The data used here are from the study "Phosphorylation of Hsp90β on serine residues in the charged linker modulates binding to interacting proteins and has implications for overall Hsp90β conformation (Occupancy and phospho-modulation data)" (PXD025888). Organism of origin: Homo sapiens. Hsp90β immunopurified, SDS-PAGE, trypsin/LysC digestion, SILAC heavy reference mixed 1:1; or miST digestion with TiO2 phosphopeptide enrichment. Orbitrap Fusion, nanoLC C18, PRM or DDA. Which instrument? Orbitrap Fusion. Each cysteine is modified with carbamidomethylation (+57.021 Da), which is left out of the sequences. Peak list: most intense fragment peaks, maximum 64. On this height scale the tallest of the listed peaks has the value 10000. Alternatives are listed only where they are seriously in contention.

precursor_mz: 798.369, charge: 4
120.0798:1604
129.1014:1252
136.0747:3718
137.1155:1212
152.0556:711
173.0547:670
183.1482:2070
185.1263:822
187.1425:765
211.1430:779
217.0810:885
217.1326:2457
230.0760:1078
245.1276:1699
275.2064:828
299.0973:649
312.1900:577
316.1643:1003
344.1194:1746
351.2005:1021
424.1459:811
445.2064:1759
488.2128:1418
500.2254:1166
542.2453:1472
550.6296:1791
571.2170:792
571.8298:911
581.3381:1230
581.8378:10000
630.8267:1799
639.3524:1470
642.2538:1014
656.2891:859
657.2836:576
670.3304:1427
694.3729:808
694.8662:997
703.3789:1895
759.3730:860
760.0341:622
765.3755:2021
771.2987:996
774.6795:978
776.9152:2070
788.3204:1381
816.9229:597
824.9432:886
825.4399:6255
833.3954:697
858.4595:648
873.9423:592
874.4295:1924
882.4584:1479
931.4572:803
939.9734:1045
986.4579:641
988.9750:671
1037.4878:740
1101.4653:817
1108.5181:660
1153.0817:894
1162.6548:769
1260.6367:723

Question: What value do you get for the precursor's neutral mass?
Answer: 3189.447 Da, obtained as 4 × (m/z − 1.00728).

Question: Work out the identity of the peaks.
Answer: {"y1 +R[+10.0083]": 185.1263, "y10": 1260.6367, "y10²⁺": 630.8267, "y14²⁺": 874.4295, "y15²⁺ +N": 931.4572, "y16²⁺ +D": 988.9750, "b2 +DG": 173.0547, "b3 +G": 230.0760, "b4 +N": 344.1194, "b8": 788.3204, "b11 +PSE": 1101.4653, "y3-H3PO4": 351.2005, "y10-H3PO4": 1162.6548, "y10-H3PO4²⁺": 581.8378, "y11-H3PO4²⁺": 639.3524, "y12-H3PO4²⁺": 703.3789, "y13-H3PO4²⁺": 776.9152, "y14-H3PO4²⁺": 825.4399, "y15-H3PO4²⁺": 882.4584, "y16-H3PO4²⁺": 939.9734, "y20-H3PO4²⁺": 1153.0817, "b5-NH3": 424.1459, "b6-NH3": 571.2170, "b7-NH3": 642.2538, "b8-NH3": 771.2987, "SE internal": 217.0810, "PF-CO internal": 217.1326, "PF internal": 245.1276, "PFA internal": 316.1643, "PFAE internal": 445.2064, "PFQD internal": 488.2128, "PSELD internal": 542.2453, "PSELDN internal": 656.2891, "immonium F": 120.0798, "PSELDN internal 13C": 657.2836}

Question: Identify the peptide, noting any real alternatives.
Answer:
1. DGGNPFAEPSELDNPFQDPAVIQHR[+10.0083]PS[+79.9663]R[+10.0083], 99%

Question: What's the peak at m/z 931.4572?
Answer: The ion y15²⁺ accounts for m/z 931.4572: the last 15 residues (NPFQDPAVIQHRPSR), charge 2+.